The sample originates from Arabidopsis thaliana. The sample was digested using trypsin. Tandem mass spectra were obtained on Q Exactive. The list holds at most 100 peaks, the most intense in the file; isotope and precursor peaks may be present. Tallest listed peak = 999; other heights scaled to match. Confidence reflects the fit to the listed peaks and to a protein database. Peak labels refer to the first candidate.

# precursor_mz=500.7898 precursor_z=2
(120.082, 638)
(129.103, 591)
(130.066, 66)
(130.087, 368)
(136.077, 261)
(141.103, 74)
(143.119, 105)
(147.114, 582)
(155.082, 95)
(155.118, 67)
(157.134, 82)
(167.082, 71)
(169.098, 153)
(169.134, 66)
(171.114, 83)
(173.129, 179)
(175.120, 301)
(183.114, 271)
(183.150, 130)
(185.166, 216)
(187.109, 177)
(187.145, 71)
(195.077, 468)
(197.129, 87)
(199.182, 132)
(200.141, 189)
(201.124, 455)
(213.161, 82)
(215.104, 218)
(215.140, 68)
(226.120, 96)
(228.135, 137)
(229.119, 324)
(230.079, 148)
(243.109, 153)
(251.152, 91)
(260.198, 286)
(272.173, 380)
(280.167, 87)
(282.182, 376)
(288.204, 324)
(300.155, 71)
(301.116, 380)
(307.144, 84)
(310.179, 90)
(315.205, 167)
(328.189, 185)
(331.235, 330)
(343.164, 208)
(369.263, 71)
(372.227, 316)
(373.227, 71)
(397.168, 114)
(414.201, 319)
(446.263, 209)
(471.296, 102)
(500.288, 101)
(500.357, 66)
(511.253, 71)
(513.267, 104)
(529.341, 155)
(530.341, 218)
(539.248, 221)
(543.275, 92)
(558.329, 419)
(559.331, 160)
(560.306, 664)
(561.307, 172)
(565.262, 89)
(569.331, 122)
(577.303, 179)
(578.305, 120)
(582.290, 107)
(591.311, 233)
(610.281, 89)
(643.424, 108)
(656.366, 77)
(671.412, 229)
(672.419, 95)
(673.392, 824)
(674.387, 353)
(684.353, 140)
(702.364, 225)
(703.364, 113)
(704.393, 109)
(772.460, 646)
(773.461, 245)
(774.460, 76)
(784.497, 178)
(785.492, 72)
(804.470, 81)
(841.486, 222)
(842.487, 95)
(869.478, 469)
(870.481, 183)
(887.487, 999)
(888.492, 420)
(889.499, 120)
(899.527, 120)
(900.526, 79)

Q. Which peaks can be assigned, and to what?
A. y1-H2O at 129.103; y1-NH3 at 130.087; y1 at 147.114; a2 at 201.124; b2 at 229.119; y2 at 260.198; DAL internal at 300.155; NDA internal at 301.116; b3-H2O at 310.179; b3 at 328.189; y3 at 331.235; LND internal at 343.164; LNDA internal at 414.201; y4 at 446.263; y5-NH3 at 543.275; y5 at 560.306; y5 13C at 561.307; y6-NH3 at 656.366; y6 at 673.392; y7 at 772.460; y7 13C at 773.461; y7 13C2 at 774.460; y8-H2O at 869.478; y8-H2O 13C at 870.481; y8 at 887.487; y8 13C at 888.492; y8 13C2 at 889.499

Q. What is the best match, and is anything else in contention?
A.
1. IS(+27.99)VLNDALK [probable]

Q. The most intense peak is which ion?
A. The signal at m/z 887.487 corresponds to y8, namely the last 8 residues (SVLNDALK), charge 1+.

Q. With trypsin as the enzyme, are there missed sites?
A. Zero missed sites.

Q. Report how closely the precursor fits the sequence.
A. Against the calculated m/z of 500.7873, the error is +5.0 ppm.

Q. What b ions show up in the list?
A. b2 and b3.